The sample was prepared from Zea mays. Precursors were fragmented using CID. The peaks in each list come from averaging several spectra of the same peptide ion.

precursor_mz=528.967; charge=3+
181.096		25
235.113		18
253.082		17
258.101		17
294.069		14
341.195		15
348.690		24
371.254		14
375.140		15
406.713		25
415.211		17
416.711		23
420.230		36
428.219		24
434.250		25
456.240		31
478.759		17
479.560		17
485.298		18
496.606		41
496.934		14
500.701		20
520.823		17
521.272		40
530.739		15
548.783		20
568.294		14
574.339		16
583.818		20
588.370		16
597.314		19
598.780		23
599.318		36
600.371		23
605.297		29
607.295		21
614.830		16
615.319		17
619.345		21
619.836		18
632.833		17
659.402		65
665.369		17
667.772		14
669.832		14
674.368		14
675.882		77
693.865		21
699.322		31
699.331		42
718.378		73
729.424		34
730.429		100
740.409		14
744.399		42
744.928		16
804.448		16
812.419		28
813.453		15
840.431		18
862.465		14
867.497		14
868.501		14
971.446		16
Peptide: PHLADAIHAAVTQLK (0.99)
Modified residues: none; Formula: C71H117N21O20; Calculated mass: 1583.8784 Da; Bond coverage: 11 of 14
Ion assignments:
  235.113 b2
  258.101 internal-ADA
  428.219 b8^2+
  434.250 y8^2+
  496.606 y14^3+
  496.934 y14^3+ isotope
  548.783 b11^2+
  583.818 y11^2+
  588.370 y5
  599.318 b12^2+
  605.297 b6
  619.345 y12^2+
  619.836 y12^2+ isotope
  659.402 y6
  675.882 y13^2+
  718.378 b7
  730.429 y7
  744.399 y14^2+
  867.497 y8
  868.501 y8 isotope